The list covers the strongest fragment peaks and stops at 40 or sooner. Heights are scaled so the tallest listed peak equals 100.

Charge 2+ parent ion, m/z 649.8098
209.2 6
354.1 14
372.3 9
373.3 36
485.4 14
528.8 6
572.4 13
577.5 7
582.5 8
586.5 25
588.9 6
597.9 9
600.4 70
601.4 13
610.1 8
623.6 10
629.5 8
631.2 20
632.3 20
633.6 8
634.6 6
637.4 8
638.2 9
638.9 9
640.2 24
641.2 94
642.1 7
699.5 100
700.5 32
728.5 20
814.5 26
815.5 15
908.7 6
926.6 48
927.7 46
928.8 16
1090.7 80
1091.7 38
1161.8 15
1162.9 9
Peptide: HAYIDPNDPTR
Confidence: 0.99
Also possible: n/a
Mods: none
Calculated mass: 1297.6051 Da
Precursor error: -0.1 ppm
Intensity explained: 69%
Backbone bonds with an ion: 6 of 10
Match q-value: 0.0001
Protein: GRAM domain-containing protein (SELMODRAFT_109689, D8S6U6)
Position in protein: 164-174
Species: Selaginella moellendorffii
Neutral mass: 1297.605 Da
Order not shown by the fragments: P6-D8, P9-R11
Assigned peaks: 373.3 = y3; 699.5 = y6; 814.5 = y7; 1090.7 = y9; 1161.8 = y10; 209.2 = b2; 372.3 = b3; 485.4 = b4; 600.4 = b5; 926.6 = b8; 582.5 = b5-H2O; 908.7 = b8-H2O; 572.4 = a5 or y10-H2O++; 641.2 = parent-H2O++; 601.4 = b5 13C; 700.5 = y6 13C; 815.5 = y7 13C; 1091.7 = y9 13C; 1162.9 = y10 13C

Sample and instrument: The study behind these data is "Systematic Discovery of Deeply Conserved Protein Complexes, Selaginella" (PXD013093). Sample from Selaginella moellendorffii. Experimental condition: run type: fraction series; material: green tissue; extract: native protein extract, size exclusion chromatography; fraction: SEC fraction 26. The protease used was trypsin. These spectra were measured on Orbitrap Fusion Lumos. Fragment masses are of low resolution, good to about 0.5 m/z.